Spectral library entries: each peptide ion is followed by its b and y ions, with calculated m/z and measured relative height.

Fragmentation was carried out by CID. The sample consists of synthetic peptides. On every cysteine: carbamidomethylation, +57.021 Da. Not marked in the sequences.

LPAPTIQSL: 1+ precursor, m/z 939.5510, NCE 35
'347.193': 3 y3
'379.234': 1 b4
'460.277': 3 y4
'480.282': 14 b5
'593.366': 26 b6
'658.377': 100 y6
'721.424': 36 b7
'729.414': 21 y7
'808.456': 17 b8
'826.467': 23 y8

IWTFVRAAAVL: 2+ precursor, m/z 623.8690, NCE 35
'231.170': 9 y2
'300.171': 13 b2
'300.695': 2 y6++
'302.207': 9 y3
'373.245': 2 y4
'401.218': 4 b3
'402.232': 1 b6++
'444.282': 2 y5
'473.269': 2 b8++
'474.287': 2 y9++
'508.787': 42 b9++
'548.287': 3 b4
'558.322': 100 b10++
'567.327': 18 y10++
'600.383': 13 y6
'647.355': 3 b5
'699.451': 6 y7
'803.456': 8 b6
'846.520': 9 y8
'874.493': 4 b7
'945.531': 39 b8
'947.567': 41 y9
'1016.568': 50 b9
'1115.636': 8 b10
'1133.647': 2 y10

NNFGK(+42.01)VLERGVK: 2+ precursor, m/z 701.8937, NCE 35
'229.093': 19 b2
'246.181': 4 y2
'303.203': 11 y3
'376.162': 32 b3
'400.753': 2 y7++
'408.224': 5 b7++
'433.183': 12 b4
'459.304': 57 y4
'472.745': 5 b8++
'485.806': 5 y8++
'514.317': 15 y9++
'550.796': 9 b9++
'579.307': 33 b10++
'587.851': 100 y10++
'588.346': 61 y5
'603.289': 51 b5
'628.841': 12 b11++
'644.872': 36 y11++
'800.499': 81 y7
'815.441': 10 b7
'944.484': 12 b8
'970.604': 27 y8
'1027.626': 98 y9
'1100.585': 19 b9
'1157.606': 25 b10
'1174.694': 38 y10
'1256.675': 95 b11

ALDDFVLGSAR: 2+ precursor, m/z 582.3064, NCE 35
'175.119': 2 y1
'185.128': 6 b2
'246.156': 6 y2
'300.155': 6 b3
'333.188': 20 y3
'390.210': 100 y4
'415.182': 9 b4
'490.246': 2 y9++
'503.294': 66 y5
'546.788': 5 y10++
'562.251': 22 b5
'602.362': 37 y6
'661.319': 47 b6
'749.430': 15 y7
'774.403': 58 b7
'831.425': 16 b8
'864.457': 11 y8
'918.457': 7 b9
'979.484': 39 y9
'989.494': 2 b10

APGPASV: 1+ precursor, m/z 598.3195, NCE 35
'205.118': 4 y2
'226.119': 19 b3
'276.155': 2 y3
'323.171': 42 b4
'373.208': 53 y4
'394.208': 70 b5
'430.230': 100 y5
'481.241': 39 b6
'527.282': 80 y6

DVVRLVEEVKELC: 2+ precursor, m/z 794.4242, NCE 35
'292.133': 4 y2
'421.175': 2 y3
'470.272': 12 b4
'549.270': 18 y4
'583.356': 6 b5
'584.340': 3 b10++
'637.842': 1 y10++
'648.339': 13 y5
'648.862': 51 b11++
'682.425': 27 b6
'687.376': 2 y11++
'705.404': 74 b12++
'736.911': 21 y12++
'777.381': 8 y6
'811.467': 29 b7
'906.424': 6 y7
'940.510': 54 b8
'1005.492': 2 y8
'1039.578': 100 b9
'1118.576': 2 y9
'1167.673': 35 b10
'1296.716': 10 b11
'1409.800': 3 b12

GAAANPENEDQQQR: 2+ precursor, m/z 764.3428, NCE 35
'271.140': 2 b4
'303.178': 4 y2
'385.183': 9 b5
'431.236': 9 y3
'559.295': 12 y4
'572.255': 32 y9++
'611.278': 4 b7
'629.276': 25 y10++
'664.795': 10 y11++
'674.322': 16 y5
'700.313': 12 y12++
'725.321': 3 b8
'803.364': 11 y6
'854.364': 5 b9
'917.407': 15 y7
'969.391': 6 b10
'1046.450': 5 y8
'1097.449': 4 b11
'1143.503': 100 y9
'1225.508': 3 b12
'1257.545': 14 y10
'1353.567': 4 b13

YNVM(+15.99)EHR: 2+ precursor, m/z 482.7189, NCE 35
'175.119': 28 y1
'278.114': 81 b2
'294.632': 7 y4++
'312.178': 35 y2
'344.166': 35 y5++
'377.182': 21 b3
'395.663': 2 b6++
'401.187': 53 y6++
'441.220': 42 y3
'524.217': 33 b4
'588.256': 70 y4
'653.260': 9 b5
'687.324': 100 y5
'790.319': 21 b6
'801.367': 12 y6